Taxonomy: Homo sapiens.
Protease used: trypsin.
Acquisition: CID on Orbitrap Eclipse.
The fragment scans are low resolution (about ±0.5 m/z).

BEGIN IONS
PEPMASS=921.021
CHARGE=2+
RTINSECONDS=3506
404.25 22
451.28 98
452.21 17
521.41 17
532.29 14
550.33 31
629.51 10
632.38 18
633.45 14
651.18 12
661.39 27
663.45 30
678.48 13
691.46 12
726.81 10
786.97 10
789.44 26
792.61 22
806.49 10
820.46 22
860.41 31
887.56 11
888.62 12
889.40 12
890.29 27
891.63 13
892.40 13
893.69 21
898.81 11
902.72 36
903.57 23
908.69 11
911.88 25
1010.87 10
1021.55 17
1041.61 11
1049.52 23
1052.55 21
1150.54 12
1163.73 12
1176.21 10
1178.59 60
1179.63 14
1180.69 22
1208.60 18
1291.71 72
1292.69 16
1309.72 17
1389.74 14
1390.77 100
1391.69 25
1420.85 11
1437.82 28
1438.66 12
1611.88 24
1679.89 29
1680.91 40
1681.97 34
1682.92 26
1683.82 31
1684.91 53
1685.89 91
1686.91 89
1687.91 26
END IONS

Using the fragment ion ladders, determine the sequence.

Precursor at m/z 921.021 and 2+, hence neutral mass 1840.027 Da.

y ions, from the C-terminus, starting at water plus a proton (19.018):
y1 451.28: +432.26 = K(+304.21)
y2 550.33: +99.05 = V
y3 663.45: +113.12 = L/I
y4 792.61: +129.16 = E
y6 1052.55: +259.94 = a gap that could be E + M, or F + L/I, or L/I + M(+15.99), or P + Y
y7 1180.69: +128.14 = Q
y8 1309.72: +129.03 = E
y9 1437.82: +128.10 = Q
Mass difference, last y ion to MH+: 403.21 = V with the terminal +304.21

b ions in order from the N-terminus, measured from a proton (1.007):
b1 404.25: +403.24 = V with the terminal +304.21
b2 532.29: +128.04 = Q
b3 661.39: +129.10 = E
b4 789.44: +128.05 = Q
b6 1049.52: +260.08 = a gap that could be E + M, or F + L/I, or L/I + M(+15.99), or P + Y
b7 1178.59: +129.07 = E
b8 1291.71: +113.12 = L/I
b9 1390.77: +99.06 = V
Gap between the last b ion and the whole peptide (MH+, less water): 432.25 = K(+304.21)

Putting the steps together: [+304.2071]-VQEQ<gap 260.08>ELVK[+304.2071]. This is not a full sequence. Mass does not tell L from I, so L stands for either.

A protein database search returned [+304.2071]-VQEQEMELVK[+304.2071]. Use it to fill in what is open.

260.08 Da is EM, whose residues add up to 260.083.
Its calculated mass is 1840.026 Da, and the precursor gives 1840.027.

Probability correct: 99%
Fragment ions: b9 = 1390.77 | y1 = 451.28 | b8 = 1291.71 | b7 = 1178.59 | y2 = 550.33 | y3 = 663.45 | y9 = 1437.82 | b3 = 661.39 | b4 = 789.44 | precursor-H2O++ = 911.88 | b9 13C = 1391.69 | b6 = 1049.52 | b1 = 404.25 | y4 = 792.61 | y7 = 1180.69 | y6 = 1052.55 | a6 = 1021.55 | y8 = 1309.72 | y1 13C = 452.21 | b7 13C = 1179.63 | b2 = 532.29 | a7 = 1150.54 | y9 13C = 1438.66